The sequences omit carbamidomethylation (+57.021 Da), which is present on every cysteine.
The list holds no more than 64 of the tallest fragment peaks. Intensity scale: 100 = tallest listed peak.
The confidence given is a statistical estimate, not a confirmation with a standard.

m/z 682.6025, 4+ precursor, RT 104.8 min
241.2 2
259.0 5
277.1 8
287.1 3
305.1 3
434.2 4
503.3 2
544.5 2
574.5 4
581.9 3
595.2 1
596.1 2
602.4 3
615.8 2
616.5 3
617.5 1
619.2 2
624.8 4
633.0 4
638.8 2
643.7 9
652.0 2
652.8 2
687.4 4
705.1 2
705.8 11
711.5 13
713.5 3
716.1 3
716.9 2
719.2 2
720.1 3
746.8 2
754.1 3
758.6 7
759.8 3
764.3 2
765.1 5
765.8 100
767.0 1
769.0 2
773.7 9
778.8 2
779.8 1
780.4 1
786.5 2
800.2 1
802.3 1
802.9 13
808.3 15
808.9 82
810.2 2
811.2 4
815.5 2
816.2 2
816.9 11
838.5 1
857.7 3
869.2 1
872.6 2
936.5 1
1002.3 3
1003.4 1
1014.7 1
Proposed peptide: (ac)-DFEYQMEIAKKLTCAAVAIKRAE
Match confidence: moderate, 80%
Measured neutral mass: 2726.381 Da
Fragment matches:
* 616.5 = y5
* 687.4 = y6 +A
* 652.0 = y12++
* 716.1 = y13++ +K
* 1002.3 = y18++
* 711.5 = y19+++ +Q
* 765.8 = y20+++ +Y
* 808.9 = y21+++ +E
* 305.1 = b2 +(ac)-DF
* 434.2 = b3 +E
* 713.5 = b11++
* 287.1 = b2-H2O
* 277.1 = a2

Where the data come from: The sample was taken from Schizosaccharomyces pombe OY26. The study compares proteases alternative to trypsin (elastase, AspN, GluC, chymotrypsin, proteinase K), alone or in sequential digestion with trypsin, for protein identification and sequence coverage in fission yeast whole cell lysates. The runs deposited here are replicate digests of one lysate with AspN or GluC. Sample conditions: strain: oy26; material: whole cell lysate; extract: in-gel digest with AspN. Peptides were generated by digestion with Asp-N. MS instrument: LTQ Orbitrap Elite | fragmentation: CID. The fragment scans are low resolution (about ±0.5 m/z).